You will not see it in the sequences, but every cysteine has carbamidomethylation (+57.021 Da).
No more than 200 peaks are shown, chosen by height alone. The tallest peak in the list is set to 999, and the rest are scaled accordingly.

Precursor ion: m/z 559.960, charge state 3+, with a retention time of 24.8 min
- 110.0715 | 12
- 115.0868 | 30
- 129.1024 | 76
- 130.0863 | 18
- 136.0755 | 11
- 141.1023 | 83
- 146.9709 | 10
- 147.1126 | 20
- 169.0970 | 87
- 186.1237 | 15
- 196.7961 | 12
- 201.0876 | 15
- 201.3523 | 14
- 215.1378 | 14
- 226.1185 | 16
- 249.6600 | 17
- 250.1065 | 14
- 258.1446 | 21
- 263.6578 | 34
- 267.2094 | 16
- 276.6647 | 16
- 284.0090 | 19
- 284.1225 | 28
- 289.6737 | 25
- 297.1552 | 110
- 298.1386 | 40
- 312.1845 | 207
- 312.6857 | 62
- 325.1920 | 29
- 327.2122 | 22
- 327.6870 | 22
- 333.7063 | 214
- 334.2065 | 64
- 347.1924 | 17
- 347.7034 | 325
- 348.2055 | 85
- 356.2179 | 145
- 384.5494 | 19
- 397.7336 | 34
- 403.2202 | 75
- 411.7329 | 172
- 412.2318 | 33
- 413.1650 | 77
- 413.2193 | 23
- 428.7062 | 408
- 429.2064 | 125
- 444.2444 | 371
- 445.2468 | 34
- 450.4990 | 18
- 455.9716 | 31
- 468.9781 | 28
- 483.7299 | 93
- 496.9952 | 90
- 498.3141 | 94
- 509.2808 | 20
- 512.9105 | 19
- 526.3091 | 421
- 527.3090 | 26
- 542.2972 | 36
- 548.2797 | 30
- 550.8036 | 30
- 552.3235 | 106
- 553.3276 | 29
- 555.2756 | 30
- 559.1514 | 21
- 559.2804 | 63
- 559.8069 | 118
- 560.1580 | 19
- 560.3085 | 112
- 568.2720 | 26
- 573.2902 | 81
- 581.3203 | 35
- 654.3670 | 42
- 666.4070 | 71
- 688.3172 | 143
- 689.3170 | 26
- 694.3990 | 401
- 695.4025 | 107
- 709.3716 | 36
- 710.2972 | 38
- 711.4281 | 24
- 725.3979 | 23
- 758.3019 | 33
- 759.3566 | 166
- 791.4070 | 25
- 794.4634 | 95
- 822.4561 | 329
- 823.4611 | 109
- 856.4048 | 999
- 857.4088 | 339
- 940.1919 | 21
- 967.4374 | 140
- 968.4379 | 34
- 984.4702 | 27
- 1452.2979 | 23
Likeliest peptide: [Acetyl]-RKAQPAQPADEPAEK
Match probability: 0.99
Molecular formula: C71H116N22O25; Calculated mass: 1676.8482 Da; Matched intensity: 78%; Protein match: Proteasome subunit alpha type-1 (PSMA1, P25786); Residues: 242-256; Protein's organism: Homo sapiens; Precursor neutral mass: 1676.858 Da; Residues whose order the peaks leave open: R1-K2, A3-Q4, A13-E14
Fragment matches: y1-H2O at 129.1024 | y1-NH3 at 130.0863 | internal-PA-CO at 141.1023 | y1 at 147.1126 | internal-PA at 169.0970 | internal-AE at 201.0876 | internal-QP at 226.1185 | y2-H2O at 258.1446 | b4^2 at 263.6578 | internal-PAD at 284.1225 | internal-AQP at 297.1552 | internal-EPA at 298.1386 | b5^2 at 312.1845 | b5^2+i at 312.6857 | b2 at 327.2122 | y3 at 347.1924 | b6^2 at 347.7034 | b6^2+i at 348.2055 | b7-NH3^2 at 403.2202 | b7^2 at 411.7329 | b7^2+i at 412.2318 | internal-PADE at 413.1650 | y8^2 at 428.7062 | y8^2+i at 429.2064 | y4 at 444.2444 | y4+i at 445.2468 | y9-H2O^2 at 483.7299 | a4 at 498.3141 | b4-NH3 at 509.2808 | b4 at 526.3091 | b4+i at 527.3090 | y5-H2O at 555.2756 | y11-NH3^2 at 568.2720 | y5 at 573.2902 | a6 at 666.4070 | y6 at 688.3172 | y6+i at 689.3170 | b6 at 694.3990 | b6+i at 695.4025 | y7 at 759.3566 | a7 at 794.4634 | b7 at 822.4561 | b7+i at 823.4611 | y8 at 856.4048 | y8+i at 857.4088 | y9-NH3 at 967.4374 | y9-NH3+i at 968.4379 | y9 at 984.4702

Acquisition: Species: Homo sapiens. For these spectra the fragmentation method was HCD.